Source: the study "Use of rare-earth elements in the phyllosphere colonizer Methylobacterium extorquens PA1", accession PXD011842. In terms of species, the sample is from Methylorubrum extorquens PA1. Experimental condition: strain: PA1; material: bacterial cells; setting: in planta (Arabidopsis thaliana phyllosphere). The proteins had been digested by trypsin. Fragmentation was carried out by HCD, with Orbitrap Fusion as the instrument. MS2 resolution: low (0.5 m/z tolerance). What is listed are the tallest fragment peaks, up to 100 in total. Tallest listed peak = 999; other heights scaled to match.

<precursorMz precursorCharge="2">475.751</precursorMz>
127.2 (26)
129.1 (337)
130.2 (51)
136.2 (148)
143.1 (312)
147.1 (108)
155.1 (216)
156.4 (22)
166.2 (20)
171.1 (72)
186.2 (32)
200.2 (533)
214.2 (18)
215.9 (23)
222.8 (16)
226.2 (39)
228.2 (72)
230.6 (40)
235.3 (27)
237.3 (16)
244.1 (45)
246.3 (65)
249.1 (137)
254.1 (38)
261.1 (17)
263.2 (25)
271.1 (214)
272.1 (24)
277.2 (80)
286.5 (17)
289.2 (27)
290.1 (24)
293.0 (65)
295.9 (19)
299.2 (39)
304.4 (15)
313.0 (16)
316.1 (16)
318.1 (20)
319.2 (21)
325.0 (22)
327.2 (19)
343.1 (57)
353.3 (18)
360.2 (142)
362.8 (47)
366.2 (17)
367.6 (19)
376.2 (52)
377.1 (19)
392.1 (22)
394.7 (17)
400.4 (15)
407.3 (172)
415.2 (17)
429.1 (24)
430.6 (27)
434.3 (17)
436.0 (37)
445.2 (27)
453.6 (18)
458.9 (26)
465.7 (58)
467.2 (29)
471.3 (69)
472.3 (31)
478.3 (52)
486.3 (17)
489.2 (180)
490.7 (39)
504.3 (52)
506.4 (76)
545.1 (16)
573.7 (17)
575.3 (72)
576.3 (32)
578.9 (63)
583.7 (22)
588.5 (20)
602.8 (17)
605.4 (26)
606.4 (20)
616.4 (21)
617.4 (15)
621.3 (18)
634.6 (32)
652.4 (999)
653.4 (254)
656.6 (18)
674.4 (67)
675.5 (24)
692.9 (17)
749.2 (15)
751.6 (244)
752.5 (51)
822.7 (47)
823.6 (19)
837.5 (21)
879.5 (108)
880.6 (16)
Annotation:
- 129.1: b2+
- 136.2: Imm-Y
- 147.1: y1+
- 200.2: b3+
- 228.2: y2-H2O+
- 246.3: y2+
- 299.2: b4+
- 360.2: y3+
- 471.3: y4-H2O+
- 489.2: y4+
- 652.4: y5+
- 653.4: y5+ isotope
- 751.6: y6+
- 752.5: y6+ isotope
- 879.5: y8+
- 880.6: y8+ isotope
Peptide matches:
1. AGAVYENVK 99%
Modifications: none | Elemental formula: C42H67N11O14 | Theoretical neutral mass: 949.4869 Da | Explained intensity: 50% | Bond coverage: 8 of 8 | Stretches of unproven order: none